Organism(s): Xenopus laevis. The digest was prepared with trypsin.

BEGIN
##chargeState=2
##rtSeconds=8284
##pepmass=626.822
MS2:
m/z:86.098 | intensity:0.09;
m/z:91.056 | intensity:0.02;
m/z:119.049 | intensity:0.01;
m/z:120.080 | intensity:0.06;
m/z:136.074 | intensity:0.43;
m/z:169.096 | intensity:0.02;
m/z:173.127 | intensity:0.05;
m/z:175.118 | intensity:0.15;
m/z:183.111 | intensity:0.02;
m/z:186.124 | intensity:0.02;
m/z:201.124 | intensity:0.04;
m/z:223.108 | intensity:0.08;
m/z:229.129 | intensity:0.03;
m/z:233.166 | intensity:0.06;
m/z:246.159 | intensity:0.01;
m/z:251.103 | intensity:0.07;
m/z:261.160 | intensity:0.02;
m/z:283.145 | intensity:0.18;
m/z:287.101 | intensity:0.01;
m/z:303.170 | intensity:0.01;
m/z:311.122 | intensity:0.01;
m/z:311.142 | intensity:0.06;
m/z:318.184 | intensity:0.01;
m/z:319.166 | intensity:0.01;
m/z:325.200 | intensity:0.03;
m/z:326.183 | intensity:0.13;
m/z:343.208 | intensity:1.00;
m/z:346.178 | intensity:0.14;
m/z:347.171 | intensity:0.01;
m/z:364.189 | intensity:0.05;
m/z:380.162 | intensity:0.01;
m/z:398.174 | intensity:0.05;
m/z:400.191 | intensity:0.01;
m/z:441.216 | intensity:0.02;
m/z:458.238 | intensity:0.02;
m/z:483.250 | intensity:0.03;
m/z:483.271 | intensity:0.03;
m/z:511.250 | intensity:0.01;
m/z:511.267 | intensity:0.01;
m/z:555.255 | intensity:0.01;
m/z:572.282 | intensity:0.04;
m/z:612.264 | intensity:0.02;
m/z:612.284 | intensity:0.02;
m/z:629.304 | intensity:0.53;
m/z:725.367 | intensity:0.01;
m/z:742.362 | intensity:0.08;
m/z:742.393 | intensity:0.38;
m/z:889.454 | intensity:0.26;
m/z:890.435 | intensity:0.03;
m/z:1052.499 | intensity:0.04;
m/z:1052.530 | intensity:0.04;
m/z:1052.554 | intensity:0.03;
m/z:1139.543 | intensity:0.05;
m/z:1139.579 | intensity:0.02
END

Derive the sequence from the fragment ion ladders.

Precursor m/z 626.822, charge 2+, neutral mass 1251.629 Da.

Take water plus a proton (19.018) as the start and read the y series from the C-terminus:
y1 175.118: +156.100 = R
y2 246.159: +71.041 = A
y3 343.208: +97.049 = P
y4 458.238: +115.030 = D
y5 572.282: +114.044 = N
y6 629.304: +57.022 = G
y7 742.393: +113.089 = L/I
y8 889.454: +147.061 = F
y9 1052.530: +163.076 = Y
y10 1139.543: +87.013 = S
From the last y ion to the whole peptide (MH+): 113.09 = L/I

The b ladder begins at 1.007 (a proton) and is read from the N-terminus:
b2 201.124: +200.117 = tentatively L/I + S, or T + V, order unknown
b3 364.189: +163.065 = Y
b4 511.250: +147.061 = F

LSYFIGNDPAR matches; calculated mass 1251.625 Da. Note that the steps do not separate L from I.

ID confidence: confident
Fragment matches:
* 86.10 = imm. L/I
* 120.08 = imm. F
* 136.07 = imm. Y
* 169.10 = internal PA
* 173.13 = a2
* 175.12 = y1
* 183.11 = b2-H2O
* 201.12 = b2
* 223.11 = internal SY-CO
* 229.13 = y2-NH3
* 233.17 = internal FI-CO
* 246.16 = y2
* 251.10 = internal SY
* 261.16 = internal FI
* 283.15 = internal YF-CO
* 287.10 = internal GND
* 311.14 = internal YF
* 318.18 = internal FIG
* 325.20 = y3-H2O
* 326.18 = y3-NH3
* 343.21 = y3
* 346.18 = b3-H2O
* 364.19 = b3
* 380.16 = internal SYF-H2O
* 398.17 = internal SYF
* 400.19 = internal IGND
* 441.22 = y4-NH3
* 458.24 = y4
* 511.25 = b4
* 555.26 = y5-NH3
* 572.28 = y5
* 612.26 = y6-NH3
* 629.30 = y6
* 725.37 = y7-NH3
* 742.39 = y7
* 889.45 = y8
* 1052.53 = y9
* 1139.54 = y10